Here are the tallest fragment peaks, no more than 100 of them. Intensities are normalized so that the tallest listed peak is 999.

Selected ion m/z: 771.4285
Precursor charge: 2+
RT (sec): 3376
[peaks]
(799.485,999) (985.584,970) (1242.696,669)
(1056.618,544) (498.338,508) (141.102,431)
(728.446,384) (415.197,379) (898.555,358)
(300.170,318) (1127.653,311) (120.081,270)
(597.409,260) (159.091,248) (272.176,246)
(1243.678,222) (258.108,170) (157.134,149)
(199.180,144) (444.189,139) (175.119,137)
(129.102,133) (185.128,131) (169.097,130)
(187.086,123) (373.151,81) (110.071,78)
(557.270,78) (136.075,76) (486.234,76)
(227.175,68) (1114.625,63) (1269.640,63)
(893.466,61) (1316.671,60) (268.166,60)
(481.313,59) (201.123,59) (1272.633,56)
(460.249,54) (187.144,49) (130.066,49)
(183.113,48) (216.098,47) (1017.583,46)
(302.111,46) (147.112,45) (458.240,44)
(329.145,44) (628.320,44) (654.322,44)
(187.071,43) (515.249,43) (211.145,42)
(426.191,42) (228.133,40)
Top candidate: LWDAASVAMVPLLR - 99%
Modified residues: none
Precursor mass error: -0.7 ppm
Share of listed intensity explained: 73%
Backbone bonds with an ion: 10 of 13
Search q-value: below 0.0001
Protein: Protein lethal(2) giant larvae (NEZAVI_LOCUS6088, A0A9P0H5N9)
Location: 426-439
Taxon: Nezara viridula
Neutral mass: 1540.842 Da
Residues the ladder does not order: L1-W2, P11-L13
Assignments:
ion	m/z
y1+	175.119
y4+	498.338
y5+	597.409
y6+	728.446
y7+	799.485
y8+	898.555
y9+	985.584
y10+	1056.618
y11+	1127.653
y12+	1242.696
b2+	300.170
b3+	415.197
b4+	486.234
b5+	557.270
y4-NH3+	481.313
a2+	272.176
a4+	458.240
int(DA)	187.071
int(LL-CO)	199.180
int(PL)	211.145
int(LL)	227.175
int(DAA)	258.108
int(WD)	302.111
int(WDA)	373.151
int(WDAA)	444.189
W immonium	159.091

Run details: The sample is from Nezara viridula. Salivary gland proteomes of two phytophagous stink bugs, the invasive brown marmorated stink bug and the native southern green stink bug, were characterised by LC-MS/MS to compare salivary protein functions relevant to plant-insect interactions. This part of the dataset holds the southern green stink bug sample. The proteins had been digested by trypsin. Instrument of acquisition: Q Exactive Plus.